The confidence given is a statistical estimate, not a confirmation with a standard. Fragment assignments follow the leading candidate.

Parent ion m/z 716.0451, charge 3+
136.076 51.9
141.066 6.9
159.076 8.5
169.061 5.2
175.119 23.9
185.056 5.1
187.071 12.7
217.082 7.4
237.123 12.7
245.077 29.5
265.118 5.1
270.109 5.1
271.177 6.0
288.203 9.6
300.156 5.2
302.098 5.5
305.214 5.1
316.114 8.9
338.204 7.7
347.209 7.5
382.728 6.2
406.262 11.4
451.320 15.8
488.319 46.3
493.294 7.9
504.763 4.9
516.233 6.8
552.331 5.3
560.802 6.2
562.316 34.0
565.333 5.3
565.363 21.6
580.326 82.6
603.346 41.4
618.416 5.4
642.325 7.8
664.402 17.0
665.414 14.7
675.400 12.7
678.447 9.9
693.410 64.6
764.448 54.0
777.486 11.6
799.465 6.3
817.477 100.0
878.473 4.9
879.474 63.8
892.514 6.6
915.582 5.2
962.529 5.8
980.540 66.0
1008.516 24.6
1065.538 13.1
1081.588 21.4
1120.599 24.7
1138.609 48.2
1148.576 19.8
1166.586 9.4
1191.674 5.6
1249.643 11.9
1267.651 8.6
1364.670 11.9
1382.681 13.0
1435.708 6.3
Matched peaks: 136.076 [imm. Y], 141.066 [internal-GT-H2O], 159.076 [internal-GT], 175.119 [y1+], 187.071 [internal-AD], 217.082 [internal-DE-CO], 237.123 [internal-TY-CO], 245.077 [internal-DE], 265.118 [internal-TY], 271.177 [y2-NH3+], 288.203 [y2+], 300.156 [internal-IAD], 302.098 [internal-DEG], 305.214 [tag ion], 316.114 [internal-ADE], 406.262 [b1+], 488.319 [y4+], 493.294 [b2+], 552.331 [a3+], 560.802 [y10-H2O++], 562.316 [b3-H2O+], 580.326 [b3+], 603.346 [y5+], 665.414 [a4+], 675.400 [b4-H2O+], 693.410 [b4+], 764.448 [b5+], 799.465 [y7-H2O+], 817.477 [y7+], 879.474 [b6+], 962.529 [y8-H2O+], 980.540 [y8+], 1008.516 [b7+], 1065.538 [b8+], 1081.588 [y9+], 1120.599 [y10-H2O+], 1138.609 [y10+], 1148.576 [b9-H2O+], 1166.586 [b9+], 1249.643 [y11-H2O+], 1267.651 [y11+], 1364.670 [y12-H2O+], 1382.681 [y12+], 1435.708 [y13-H2O+]
Call: [TMTpro]-TSSIADEGTYTLDSILR (secure)
Formula: C86[13C]7H153N21[15N]2O34
Theoretical neutral mass: 2145.1126 Da
Protein: Unconventional myosin-Va (Myo5a, Q99104)
Residues: 1648-1664
Species: Mus musculus
Observed mass: 2145.113 Da
Residues the ladder does not order: T11-L12, S14-I15

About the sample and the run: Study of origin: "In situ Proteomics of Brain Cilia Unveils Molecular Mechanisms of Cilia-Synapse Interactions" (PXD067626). Sample from Mus musculus. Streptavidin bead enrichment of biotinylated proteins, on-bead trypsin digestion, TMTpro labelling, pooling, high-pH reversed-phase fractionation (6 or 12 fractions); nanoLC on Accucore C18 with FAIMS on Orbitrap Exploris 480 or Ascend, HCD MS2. Sample details: extract: streptavidin-enriched biotinylated proteins; fraction: fraction 4. Proteins were cut into peptides with trypsin. The data were collected using HCD fragmentation.